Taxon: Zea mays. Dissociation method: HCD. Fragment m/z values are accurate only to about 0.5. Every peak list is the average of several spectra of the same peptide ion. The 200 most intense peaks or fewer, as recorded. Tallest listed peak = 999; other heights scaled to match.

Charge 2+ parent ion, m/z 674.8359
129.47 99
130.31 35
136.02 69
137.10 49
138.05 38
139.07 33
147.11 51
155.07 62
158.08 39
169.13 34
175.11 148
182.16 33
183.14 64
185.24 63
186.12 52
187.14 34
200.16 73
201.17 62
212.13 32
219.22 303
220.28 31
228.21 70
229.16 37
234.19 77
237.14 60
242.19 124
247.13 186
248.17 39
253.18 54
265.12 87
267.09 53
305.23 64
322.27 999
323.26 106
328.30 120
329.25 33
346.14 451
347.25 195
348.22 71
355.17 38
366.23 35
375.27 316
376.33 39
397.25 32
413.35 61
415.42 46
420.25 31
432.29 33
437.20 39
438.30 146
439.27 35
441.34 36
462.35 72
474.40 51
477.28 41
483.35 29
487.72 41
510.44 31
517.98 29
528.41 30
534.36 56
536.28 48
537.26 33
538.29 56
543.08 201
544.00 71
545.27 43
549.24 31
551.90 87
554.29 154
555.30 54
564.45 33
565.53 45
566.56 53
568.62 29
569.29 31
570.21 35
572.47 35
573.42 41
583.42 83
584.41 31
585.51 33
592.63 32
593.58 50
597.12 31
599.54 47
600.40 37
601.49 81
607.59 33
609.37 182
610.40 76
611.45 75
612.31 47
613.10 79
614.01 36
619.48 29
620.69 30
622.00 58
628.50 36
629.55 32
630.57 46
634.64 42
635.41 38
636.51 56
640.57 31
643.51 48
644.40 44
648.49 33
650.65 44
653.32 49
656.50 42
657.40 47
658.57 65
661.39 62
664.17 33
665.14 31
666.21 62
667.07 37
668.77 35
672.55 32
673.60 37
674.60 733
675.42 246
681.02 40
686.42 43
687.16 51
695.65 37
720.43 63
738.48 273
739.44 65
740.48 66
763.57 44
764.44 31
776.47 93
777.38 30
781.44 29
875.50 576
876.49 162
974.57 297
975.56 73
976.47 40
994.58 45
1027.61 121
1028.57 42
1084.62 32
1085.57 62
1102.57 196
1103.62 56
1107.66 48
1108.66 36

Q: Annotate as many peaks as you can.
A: 175.11 y1; 322.27 y2; 437.20 y3; 538.29 y4; 609.37 y5; 738.48 y6; 875.50 y7; 438.30 y7(2+); 974.57 y8; 1102.57 y9; 551.90 y9(2+); 601.49 y10(2+); 247.13 b2; 375.27 b3; 474.40 b4; 740.48 b6; 1027.61 b9; 420.25 y3-17; 720.43 y6-18; 1084.62 y9-18; 1085.57 y9-17; 543.08 y9-18(2+); 219.22 a2; 583.42 a5; 376.33 b3 13C; 610.40 y5 13C; 739.44 y6 13C; 876.49 y7 13C; 975.56 y8 13C; 1028.57 b9 13C; 1103.62 y9 13C

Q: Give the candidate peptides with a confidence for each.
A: {"FVQVHEATDFR": "high"}

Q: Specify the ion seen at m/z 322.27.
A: That's y2 at m/z 322.27, in other words the last 2 residues (FR), charge 1+.